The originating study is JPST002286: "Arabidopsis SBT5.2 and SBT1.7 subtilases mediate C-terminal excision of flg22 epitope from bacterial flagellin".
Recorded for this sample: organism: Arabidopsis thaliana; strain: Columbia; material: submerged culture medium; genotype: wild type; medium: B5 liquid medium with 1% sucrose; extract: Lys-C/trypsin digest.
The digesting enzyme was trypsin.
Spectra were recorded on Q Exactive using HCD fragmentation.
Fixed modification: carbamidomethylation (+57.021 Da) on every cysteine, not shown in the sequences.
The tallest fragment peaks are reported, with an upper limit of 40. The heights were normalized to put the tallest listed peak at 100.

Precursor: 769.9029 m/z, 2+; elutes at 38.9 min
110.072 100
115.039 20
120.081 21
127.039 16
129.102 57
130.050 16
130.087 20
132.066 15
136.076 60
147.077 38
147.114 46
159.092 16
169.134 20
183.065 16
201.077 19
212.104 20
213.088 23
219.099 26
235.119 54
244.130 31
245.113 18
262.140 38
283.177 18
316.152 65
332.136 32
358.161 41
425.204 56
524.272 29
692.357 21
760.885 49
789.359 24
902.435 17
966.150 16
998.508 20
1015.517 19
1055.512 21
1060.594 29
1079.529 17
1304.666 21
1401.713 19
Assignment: HPDEPVNLIVYDK 0.90
Molecular formula: C70H107N17O22 | Precursor mass error: +8.8 ppm | Intensity explained: 65%
Fragment assignments: 147.114 y1, 262.140 y2, 425.204 y3, 524.272 y4, 1060.594 y9, 1304.666 y11, 1401.713 y12, 235.119 b2, 789.359 b7, 902.435 b8, 1015.517 b9, 129.102 y1-H2O, 130.087 y1-NH3, 244.130 y2-H2O, 245.113 y2-NH3, 692.357 y12-H2O^2, 332.136 b3-H2O, 998.508 b9-NH3, 760.885 precursor-H2O^2, 213.088 PD internal, 110.072 imm H, 136.076 imm Y